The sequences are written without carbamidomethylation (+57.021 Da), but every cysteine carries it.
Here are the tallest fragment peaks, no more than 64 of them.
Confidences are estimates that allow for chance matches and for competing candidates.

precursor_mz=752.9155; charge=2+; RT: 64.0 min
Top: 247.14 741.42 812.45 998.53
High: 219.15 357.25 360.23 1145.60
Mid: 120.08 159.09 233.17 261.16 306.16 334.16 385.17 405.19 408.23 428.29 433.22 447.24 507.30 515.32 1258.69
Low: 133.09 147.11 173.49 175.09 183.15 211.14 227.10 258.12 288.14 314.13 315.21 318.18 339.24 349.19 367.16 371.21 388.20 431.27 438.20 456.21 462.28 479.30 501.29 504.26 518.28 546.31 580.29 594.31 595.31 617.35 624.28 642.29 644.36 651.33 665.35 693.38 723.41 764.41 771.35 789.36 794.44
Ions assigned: immonium F at 120.08, y1 at 147.11, immonium W at 159.09, internal PL-CO at 183.15, internal PL at 211.14, a2 at 219.15, internal PE at 227.10, internal FI-CO at 233.17, b2 at 247.14, internal WA at 258.12, internal FI at 261.16, internal FW-CO at 306.16, internal PES at 314.13, internal FW at 334.16, y3-H2O at 339.24, y3 at 357.25, b3 at 360.23, y7 2+ at 371.21, internal APES at 385.17, internal FWA at 405.19, internal FIF at 408.23, y4 at 428.29, internal IFW at 447.24, a4 at 479.30, b4 at 507.30, y5 at 515.32, internal IFWA at 518.28, internal FIFW at 594.31, internal PESAPL at 595.31, y6 at 644.36, b5 at 693.38, y7-H2O at 723.41, y7 at 741.42, b6 at 764.41, y8-H2O at 794.44, y8 at 812.45, y9 at 998.53, y10 at 1145.60, y11 at 1258.69
Peptide candidates:
  VFIFWAPESAPLK (prob. 99%)
PTMs: none
Chemical formula: C76H109N15O17
Theoretical neutral mass: 1503.8126 Da
Error: +2.6 ppm
Explained intensity: 91%
Cleavage: one end was not made by the enzyme

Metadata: The sample analysed here came from Homo sapiens. Proteolysis was carried out with trypsin. Peptides were fragmented with HCD and the spectra were recorded on Orbitrap Fusion.